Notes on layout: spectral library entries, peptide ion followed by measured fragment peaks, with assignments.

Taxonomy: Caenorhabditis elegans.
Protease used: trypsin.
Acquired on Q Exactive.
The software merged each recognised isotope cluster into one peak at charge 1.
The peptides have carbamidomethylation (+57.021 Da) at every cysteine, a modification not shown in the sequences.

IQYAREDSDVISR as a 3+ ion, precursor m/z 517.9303
158.092 2 y1-NH3
175.119 6 y1
185.165 1
187.144 25
197.128 1
207.113 1
208.098 2
215.139 12
225.123 5 b2-NH3
242.150 7 b2
243.133 1
245.124 2 y2-NH3
262.150 5 y2
331.197 1
375.234 5 y3
391.196 1
474.302 12 y4
577.257 11
589.332 1 y5
635.276 3
676.362 5 y6
688.282 1
706.299 13
710.843 3 y12-H2O(2+)
791.388 2 y7
819.383 26
837.337 5
920.442 2
936.405 2
948.369 3
965.397 3
1034.498 6
1076.535 1 y9
1147.569 12 y10
1292.612 5 y11-H2O
1310.631 100 y11
1403.651 2
1420.678 6 y12-H2O
1421.665 28 y12-NH3
1438.689 52 y12
Estimated confidence: almost certain

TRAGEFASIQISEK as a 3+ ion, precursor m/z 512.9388
147.112 61 y1
158.092 21
158.830 12
159.075 14
159.091 52
169.133 10
170.061 15
173.128 49
175.119 84
187.087 9
196.007 10
201.123 20
240.135 9
246.156 45
258.145 30 y2-H2O
276.156 22 y2
348.307 9
353.230 100
363.188 27 y3
403.179 13
424.304 47
444.664 10
446.238 11
452.298 11
476.272 18 y4
498.233 11 b5-NH3
515.255 53 b5
522.206 10
560.277 92
587.307 16 y5-NH3
604.328 13 y5
649.338 18
662.327 44 b6
666.325 21
706.363 10
745.435 12
802.381 28 b8-H2O
837.427 15
868.435 11
976.019 11
Estimated confidence: almost certain

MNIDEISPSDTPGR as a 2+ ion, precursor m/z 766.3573
149.371 8
152.057 25
174.160 16
235.480 8
246.091 83 b2
278.059 8
329.193 9 y3
358.162 9 internal IDE
379.354 8
430.242 25 y4
459.706 10
495.225 16
609.287 10
636.165 18
729.353 51 y7
816.387 100 y8
929.468 43 y9
1173.542 26 y11
1286.624 12 y12
1487.601 10
1550.767 11
Estimated confidence: almost certain